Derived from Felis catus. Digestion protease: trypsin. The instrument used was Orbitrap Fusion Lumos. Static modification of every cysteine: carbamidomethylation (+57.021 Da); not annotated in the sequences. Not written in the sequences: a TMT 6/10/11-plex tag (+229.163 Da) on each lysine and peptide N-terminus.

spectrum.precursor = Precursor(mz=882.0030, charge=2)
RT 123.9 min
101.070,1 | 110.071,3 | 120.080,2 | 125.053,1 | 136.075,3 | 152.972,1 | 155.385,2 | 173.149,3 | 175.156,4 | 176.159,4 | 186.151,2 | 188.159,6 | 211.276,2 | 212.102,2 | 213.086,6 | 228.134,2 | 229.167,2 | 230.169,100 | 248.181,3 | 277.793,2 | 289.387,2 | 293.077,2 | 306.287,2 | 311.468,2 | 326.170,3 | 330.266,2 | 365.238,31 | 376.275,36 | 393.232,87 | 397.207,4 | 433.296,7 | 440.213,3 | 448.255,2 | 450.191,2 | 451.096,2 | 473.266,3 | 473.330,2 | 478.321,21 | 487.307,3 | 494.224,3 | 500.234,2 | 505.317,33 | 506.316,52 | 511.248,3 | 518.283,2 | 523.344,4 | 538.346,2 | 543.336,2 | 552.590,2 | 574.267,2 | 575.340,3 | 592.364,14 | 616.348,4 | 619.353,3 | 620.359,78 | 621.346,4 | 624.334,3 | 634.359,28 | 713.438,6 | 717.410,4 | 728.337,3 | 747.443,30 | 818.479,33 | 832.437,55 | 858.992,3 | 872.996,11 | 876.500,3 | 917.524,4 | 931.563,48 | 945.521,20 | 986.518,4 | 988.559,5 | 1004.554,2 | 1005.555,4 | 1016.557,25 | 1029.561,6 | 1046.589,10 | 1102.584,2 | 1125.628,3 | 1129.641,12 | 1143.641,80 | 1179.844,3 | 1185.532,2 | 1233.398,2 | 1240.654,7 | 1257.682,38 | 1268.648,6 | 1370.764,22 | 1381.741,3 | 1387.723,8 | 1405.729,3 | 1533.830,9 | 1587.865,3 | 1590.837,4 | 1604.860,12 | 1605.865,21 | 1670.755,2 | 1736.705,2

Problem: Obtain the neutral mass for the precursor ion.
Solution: 1761.991 Da, found by subtracting 1.00728 from the m/z and multiplying the difference by 2.

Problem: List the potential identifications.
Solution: YINPDLALEEK
Chance of being right: 99%
Other contenders: n/a

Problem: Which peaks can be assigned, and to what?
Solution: y1 376.28, y2 505.32, y3 634.36, y4 747.44, y5 818.48, y6 931.56, y7 1046.59, y8 1143.64, y9 1257.68, y10 1370.76, b1 393.23, b2 506.32, b3 620.36, b4 717.41, b5 832.44, b6 945.52, b7 1016.56, b8 1129.64, b10 1387.72, y2-H2O 487.31, y3-H2O 616.35, y7-NH3 1029.56, y8-H2O 1125.63, a1 365.24, a2 478.32, a3 592.36, a6 917.52, a7 988.56, precursor-H2O(2+) 873.00, int NP 212.10, int PD 213.09, int IN 228.13, int PDL 326.17, int PDLA 397.21, int INPD 440.21, Y immonium 136.08, whole tag 230.17

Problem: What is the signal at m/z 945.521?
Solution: Peak at m/z 945.521, assigned b6: the first 6 residues (YINPDL), charge 1+.